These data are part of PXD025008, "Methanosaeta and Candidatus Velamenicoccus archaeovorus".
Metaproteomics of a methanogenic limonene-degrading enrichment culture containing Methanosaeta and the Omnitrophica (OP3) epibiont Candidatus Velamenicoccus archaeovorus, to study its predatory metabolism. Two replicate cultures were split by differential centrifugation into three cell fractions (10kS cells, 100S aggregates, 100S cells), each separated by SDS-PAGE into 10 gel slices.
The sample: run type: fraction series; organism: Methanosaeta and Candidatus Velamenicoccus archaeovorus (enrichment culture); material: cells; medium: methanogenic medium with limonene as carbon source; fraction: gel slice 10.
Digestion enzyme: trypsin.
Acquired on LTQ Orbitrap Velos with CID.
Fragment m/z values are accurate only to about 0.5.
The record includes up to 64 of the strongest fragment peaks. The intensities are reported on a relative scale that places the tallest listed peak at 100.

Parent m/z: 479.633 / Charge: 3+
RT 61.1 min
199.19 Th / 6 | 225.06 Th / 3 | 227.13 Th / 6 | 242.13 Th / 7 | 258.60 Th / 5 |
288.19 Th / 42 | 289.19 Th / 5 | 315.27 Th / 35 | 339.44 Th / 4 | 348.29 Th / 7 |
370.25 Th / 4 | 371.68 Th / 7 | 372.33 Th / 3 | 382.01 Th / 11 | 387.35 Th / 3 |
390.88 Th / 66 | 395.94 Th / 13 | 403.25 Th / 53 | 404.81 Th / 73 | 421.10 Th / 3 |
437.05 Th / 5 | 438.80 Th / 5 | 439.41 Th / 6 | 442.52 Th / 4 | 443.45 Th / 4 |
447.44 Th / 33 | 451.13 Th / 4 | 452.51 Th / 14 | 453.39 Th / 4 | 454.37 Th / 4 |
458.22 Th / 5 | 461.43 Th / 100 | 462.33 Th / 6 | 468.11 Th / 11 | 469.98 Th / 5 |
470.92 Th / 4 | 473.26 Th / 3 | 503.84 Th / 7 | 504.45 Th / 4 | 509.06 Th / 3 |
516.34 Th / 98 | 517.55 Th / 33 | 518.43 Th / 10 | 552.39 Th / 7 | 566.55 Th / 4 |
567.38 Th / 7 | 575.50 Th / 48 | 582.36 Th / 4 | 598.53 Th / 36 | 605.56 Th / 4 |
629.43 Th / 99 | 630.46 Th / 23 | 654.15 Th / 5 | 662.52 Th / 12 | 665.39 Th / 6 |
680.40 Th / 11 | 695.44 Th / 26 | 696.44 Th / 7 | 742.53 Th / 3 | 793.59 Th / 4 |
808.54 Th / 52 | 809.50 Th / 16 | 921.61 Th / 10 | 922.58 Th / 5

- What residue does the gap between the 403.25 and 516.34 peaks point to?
  The spacing of 113.09 matches leucine or isoleucine (L/I), whose residue mass is 113.08.

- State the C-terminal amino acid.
  R, that is, arginine.

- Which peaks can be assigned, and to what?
  y_2+ +LR 288.19; y_3+ +D 403.25; y_4+ +L 516.34; y_5+ +L 629.43; y_5++ 315.27; y_6+ +I 742.53; y_10++ 598.53; y_11++ +Q 662.52; b_2+ +LQ 242.13; b_3+ +K 370.25; b_5+ +PD 582.36; b_6+ +L 695.44; b_6++ 348.29; b_7+ +I 808.54; b_7++ 404.81; b_8+ +L 921.61; b_8++ 461.43; b_10++ +LD 575.50; b_7-H2O++ 395.94; b_8-H2O++ 452.51; y_5+ isotope 630.46; b_6+ isotope 696.44; b_7+ isotope 809.50; b_8+ isotope 922.58

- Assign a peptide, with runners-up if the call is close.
  LQKPDLILLDLR, probability 0.99